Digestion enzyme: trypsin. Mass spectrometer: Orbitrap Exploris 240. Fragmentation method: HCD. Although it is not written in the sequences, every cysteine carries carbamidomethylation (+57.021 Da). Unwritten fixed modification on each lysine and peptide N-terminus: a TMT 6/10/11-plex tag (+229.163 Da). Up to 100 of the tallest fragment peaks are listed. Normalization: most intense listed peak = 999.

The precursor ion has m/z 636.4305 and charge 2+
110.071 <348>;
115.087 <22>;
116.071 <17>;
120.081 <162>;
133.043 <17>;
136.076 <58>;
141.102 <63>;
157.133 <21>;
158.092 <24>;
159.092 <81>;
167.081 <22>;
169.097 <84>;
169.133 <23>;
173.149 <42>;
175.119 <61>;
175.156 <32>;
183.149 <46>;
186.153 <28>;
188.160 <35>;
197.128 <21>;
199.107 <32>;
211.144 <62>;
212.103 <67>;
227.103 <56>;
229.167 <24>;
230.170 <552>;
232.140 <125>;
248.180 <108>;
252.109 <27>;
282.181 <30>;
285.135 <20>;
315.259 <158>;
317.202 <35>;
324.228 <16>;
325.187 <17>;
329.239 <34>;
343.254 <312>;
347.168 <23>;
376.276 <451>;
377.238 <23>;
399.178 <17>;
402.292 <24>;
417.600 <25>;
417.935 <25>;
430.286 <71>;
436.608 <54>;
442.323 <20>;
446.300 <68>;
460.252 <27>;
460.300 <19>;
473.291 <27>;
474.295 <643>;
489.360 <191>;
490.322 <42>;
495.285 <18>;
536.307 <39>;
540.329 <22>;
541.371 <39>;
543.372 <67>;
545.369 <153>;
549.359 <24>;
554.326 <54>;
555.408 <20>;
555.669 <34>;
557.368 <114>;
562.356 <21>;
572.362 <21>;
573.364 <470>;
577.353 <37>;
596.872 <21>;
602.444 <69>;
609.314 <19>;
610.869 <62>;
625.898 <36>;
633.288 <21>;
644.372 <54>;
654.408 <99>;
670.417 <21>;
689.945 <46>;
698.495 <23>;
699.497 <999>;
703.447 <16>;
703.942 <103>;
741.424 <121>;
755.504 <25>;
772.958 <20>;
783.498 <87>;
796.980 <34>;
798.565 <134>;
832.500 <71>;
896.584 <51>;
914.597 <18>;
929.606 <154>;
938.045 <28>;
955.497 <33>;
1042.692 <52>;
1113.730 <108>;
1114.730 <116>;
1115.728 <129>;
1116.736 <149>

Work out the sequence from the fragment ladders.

Charge 2+ and m/z 636.4305 put the neutral mass of the precursor at 1270.846 Da.

y ions in order from the C-terminus, measured from water plus a proton (19.018):
y1 376.276: +357.258 = K(+229.16)
y2 489.360: +113.084 = L/I
y3 602.444: +113.084 = L/I
y4 699.497: +97.053 = P
y5 798.565: +99.068 = V
y6 929.606: +131.041 = M
From the end of the y ladder to the whole peptide (MH+): 342.25 = L/I with the terminal +229.16

The b series is read from the N-terminus and starts from a proton (1.007):
b1 343.254: +342.247 = L/I with the terminal +229.16
b2 474.295: +131.041 = M
b3 573.364: +99.069 = V
b4 670.417: +97.053 = P
b5 783.498: +113.081 = L/I
b6 896.584: +113.086 = L/I
From: last b ion; to: whole peptide (MH+ - H2O); difference: 357.26 = K(+229.16)

Peptide: LMVPLLK | calculated mass: 1270.845 Da. Telling L from I takes more than these masses.

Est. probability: 0.99
Peak assignments:
| m/z | ion |
|---|---|
| 169.133 | internal-VP-CO |
| 183.149 | internal-PL-CO |
| 197.128 | internal-VP |
| 211.144 | internal-PL |
| 230.170 | intact tag |
| 315.259 | a1 |
| 324.228 | internal-PLL |
| 343.254 | b1 |
| 376.276 | y1 |
| 446.300 | a2 |
| 474.295 | b2 |
| 489.360 | y2 |
| 545.369 | a3 |
| 573.364 | b3 |
| 602.444 | y3 |
| 670.417 | b4 |
| 699.497 | y4 |
| 755.504 | a5 |
| 783.498 | b5 |
| 798.565 | y5 |
| 896.584 | b6 |
| 929.606 | y6 |